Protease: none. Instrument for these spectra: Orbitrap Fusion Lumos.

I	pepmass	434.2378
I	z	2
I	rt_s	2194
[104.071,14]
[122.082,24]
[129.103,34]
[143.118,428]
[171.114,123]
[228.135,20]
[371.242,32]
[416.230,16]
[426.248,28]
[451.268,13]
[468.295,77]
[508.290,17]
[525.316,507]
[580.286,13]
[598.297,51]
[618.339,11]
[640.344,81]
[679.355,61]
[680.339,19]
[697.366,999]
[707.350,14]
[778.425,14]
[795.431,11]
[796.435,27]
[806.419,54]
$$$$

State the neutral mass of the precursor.
With 1.00728 as the proton mass, (m/z − 1.00728) × 2 = 866.461 Da.

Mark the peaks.
371.242 = y3 | 468.295 = y4 | 525.316 = y5 | 640.344 = y6 | 697.366 = y7 | 796.435 = y8 | 171.114 = b2 | 228.135 = b3 | 451.268 = y4-NH3 | 508.290 = y5-NH3 | 679.355 = y7-H2O | 680.339 = y7-NH3 | 778.425 = y8-H2O | 143.118 = a2

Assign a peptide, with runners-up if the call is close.
AVGDGPPRV
Assignment confidence: 0.99
Competing matches: none in contention

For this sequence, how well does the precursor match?
Theory gives m/z 434.2378; the error is then 0.0 ppm.

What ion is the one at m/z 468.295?
The ion y4 gives the peak at m/z 468.295; it corresponds to the last 4 residues (PPRV), charge 1+.